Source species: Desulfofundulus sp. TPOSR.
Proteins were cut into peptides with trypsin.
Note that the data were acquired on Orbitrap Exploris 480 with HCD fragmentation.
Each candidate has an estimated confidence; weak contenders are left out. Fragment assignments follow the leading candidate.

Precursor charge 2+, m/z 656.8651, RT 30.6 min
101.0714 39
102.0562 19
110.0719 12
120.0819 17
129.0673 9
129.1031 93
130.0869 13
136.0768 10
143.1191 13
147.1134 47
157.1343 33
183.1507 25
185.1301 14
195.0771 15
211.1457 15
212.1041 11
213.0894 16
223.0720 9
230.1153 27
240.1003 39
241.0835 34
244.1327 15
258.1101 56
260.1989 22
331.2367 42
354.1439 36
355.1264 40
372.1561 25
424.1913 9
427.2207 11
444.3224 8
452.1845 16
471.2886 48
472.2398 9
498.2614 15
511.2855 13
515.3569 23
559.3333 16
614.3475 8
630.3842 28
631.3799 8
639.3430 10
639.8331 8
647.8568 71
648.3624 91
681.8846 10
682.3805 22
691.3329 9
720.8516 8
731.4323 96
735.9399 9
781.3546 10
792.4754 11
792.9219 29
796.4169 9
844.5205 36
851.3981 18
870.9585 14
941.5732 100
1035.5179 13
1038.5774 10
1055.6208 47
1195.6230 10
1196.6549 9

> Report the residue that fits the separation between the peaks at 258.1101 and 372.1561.
The distance between the peaks is 114.0460, which fits the residue mass of asparagine (N), 114.0429.

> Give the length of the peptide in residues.
It has 12 residues.

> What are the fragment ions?
147.1134: y1
260.1989: y2
331.2367: y3
444.3224: y4
515.3569: y5
630.3842: y6
731.4323: y7
844.5205: y8
941.5732: y9
471.2886: y9^2+
1055.6208: y10
258.1101: b2
372.1561: b3
129.1031: y1-H2O
130.0869: y1-NH3
1038.5774: y10-NH3
240.1003: b2-H2O
241.0835: b2-NH3
354.1439: b3-H2O
355.1264: b3-NH3
452.1845: b4-NH3
781.3546: b7-NH3
851.3981: b8-H2O
1035.5179: b10-H2O
101.0714: a1
230.1153: a2
647.8568: prec-H2O^2+
648.3624: prec-NH3^2+
157.1343: int. AI-CO
183.1507: int. PL-CO
185.1301: int. AI
211.1457: int. PL
212.1041: int. NP
427.2207: int. PLTD
498.2614: int. PLTDA
102.0562: imm(E)

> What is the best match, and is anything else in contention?
QENPLTDAIALK
Assignment confidence: high, 99%
Runners-up: n/a

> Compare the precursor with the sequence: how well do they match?
Against the calculated m/z of 656.8590, the error is +9.3 ppm.

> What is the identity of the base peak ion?
m/z 941.5732 is labelled y9, which refers to the last 9 residues (PLTDAIALK), charge 1+.

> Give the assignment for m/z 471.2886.
The ion y9^2+ accounts for m/z 471.2886: the last 9 residues (PLTDAIALK), charge 2+.